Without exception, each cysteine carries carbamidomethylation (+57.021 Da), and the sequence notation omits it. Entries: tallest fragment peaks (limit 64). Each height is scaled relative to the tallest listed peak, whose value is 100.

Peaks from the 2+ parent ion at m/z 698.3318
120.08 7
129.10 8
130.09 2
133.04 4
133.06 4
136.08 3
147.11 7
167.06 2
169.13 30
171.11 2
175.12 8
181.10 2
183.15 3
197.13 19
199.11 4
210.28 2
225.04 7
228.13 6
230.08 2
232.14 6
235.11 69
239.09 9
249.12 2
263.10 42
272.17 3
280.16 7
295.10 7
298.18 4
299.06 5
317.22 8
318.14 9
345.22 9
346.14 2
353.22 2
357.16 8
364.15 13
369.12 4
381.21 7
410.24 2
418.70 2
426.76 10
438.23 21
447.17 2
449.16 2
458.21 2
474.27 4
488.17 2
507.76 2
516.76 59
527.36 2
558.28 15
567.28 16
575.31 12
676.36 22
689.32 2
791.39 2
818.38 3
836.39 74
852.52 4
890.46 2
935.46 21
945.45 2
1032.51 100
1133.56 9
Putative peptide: DFTPVCTTELGR
Confidence in the match: near certain
Could also be: none in contention
PTMs: only the fixed ones; Precursor error: -0.7 ppm; Share of listed intensity explained: 78%; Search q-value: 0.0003; From protein: Peroxiredoxin-6 (PRDX6, P30041); Residues: 42-53; Observed mass: 1394.649 Da; Residues the ladder does not order: D1-F2
Interpreted peaks: imm. F 120.08, imm. C(cam) 133.04, internal-PV-28 169.13, internal-LG 171.11, y1 175.12, internal-TP-18 181.10, internal-PV 197.13, internal-TP 199.11, y2 232.14, a2 235.11, internal-FT 249.12, b2 263.10, internal-TPV-18 280.16, internal-TPV 298.18, y3 345.22, b3-18 346.14, internal-PVC 357.16, b3 364.15, y7^2 418.70, internal-TPVC 458.21, y4 474.27, y9-18^2 507.76, y9^2 516.76, y10^2 567.28, y5 575.31, y6 676.36, precursor-18^2 689.32, y7-18 818.38, y7 836.39, y8 935.46, y9 1032.51, y10 1133.56

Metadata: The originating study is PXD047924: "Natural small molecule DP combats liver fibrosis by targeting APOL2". Sample origin: Homo sapiens. Experimental condition: strain: LX-2; material: hepatic stellate cells (live-cell labeling); comparison: 10 µM DP-PT probe versus no-probe control. Peptides were generated by digestion with trypsin. The instrument in this experiment was Q Exactive; ions were fragmented by HCD.